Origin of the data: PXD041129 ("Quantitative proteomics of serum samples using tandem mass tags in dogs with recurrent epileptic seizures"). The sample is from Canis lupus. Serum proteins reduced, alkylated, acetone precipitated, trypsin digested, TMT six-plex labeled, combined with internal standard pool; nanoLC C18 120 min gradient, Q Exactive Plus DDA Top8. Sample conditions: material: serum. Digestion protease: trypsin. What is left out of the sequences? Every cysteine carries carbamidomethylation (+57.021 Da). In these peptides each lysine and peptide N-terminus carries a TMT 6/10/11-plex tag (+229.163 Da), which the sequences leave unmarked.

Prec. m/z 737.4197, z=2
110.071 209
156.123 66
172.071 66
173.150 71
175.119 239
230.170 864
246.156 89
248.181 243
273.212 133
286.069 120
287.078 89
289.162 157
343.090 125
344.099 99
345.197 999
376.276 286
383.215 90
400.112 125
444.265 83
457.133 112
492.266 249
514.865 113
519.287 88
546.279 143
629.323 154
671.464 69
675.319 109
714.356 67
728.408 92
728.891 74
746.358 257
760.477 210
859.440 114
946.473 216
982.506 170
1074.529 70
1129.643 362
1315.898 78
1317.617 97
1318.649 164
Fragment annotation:
m/z 230.17: cleaved tag
m/z 345.20: b1
m/z 376.28: y1
m/z 714.36: b6
m/z 728.41: precursor-H2O++
m/z 760.48: y5
m/z 1129.64: y10
Sequence: N[Deamidated]GPGGTPSSIK
Reliability: 0.35
Could also be: another sequence or form 0.65
Measured neutral mass: 1472.825 Da